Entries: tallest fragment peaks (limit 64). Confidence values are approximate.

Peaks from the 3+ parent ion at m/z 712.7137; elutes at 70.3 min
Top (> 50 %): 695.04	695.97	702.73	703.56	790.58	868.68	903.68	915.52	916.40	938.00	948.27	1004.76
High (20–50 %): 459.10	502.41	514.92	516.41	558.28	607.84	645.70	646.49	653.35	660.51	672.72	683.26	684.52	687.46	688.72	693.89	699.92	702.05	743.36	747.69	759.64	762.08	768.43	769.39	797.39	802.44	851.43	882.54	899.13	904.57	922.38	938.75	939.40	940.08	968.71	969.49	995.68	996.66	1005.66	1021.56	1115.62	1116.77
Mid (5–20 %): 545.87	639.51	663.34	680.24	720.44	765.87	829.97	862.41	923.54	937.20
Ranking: {"KAMFQNMAVSLFEHELIK": "99%"}
Elemental formula: C97H154N24O26S2; Calculated mass: 2135.0908 Da; Precursor error: +13.3 ppm; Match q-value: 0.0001; Precursor neutral mass: 2135.119 Da
Fragment matches: 502.41 y4, 514.92 y8++, 545.87 b10-H2O++ or b14+++, 558.28 y9++, 607.84 y10++, 639.51 y5, 720.44 b6, 765.87 y13++, 768.43 y6, 829.97 y14++, 851.43 b7, 882.54 b15++, 903.68 y15++, 915.52 y7, 922.38 b8, 923.54 b8 M+1, 995.68 b17++, 1004.76 y17++, 1021.56 b9, 1115.62 y9, 1116.77 y9 M+1

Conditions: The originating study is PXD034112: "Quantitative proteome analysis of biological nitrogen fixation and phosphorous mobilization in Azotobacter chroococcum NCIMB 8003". Sample conditions: organism: Azotobacter chroococcum; strain: NCIMB 8003; material: cells. Digested with trypsin. MS2 spectra: CID, acquired on Orbitrap Fusion. Expect fragment mass errors of up to 0.5 m/z.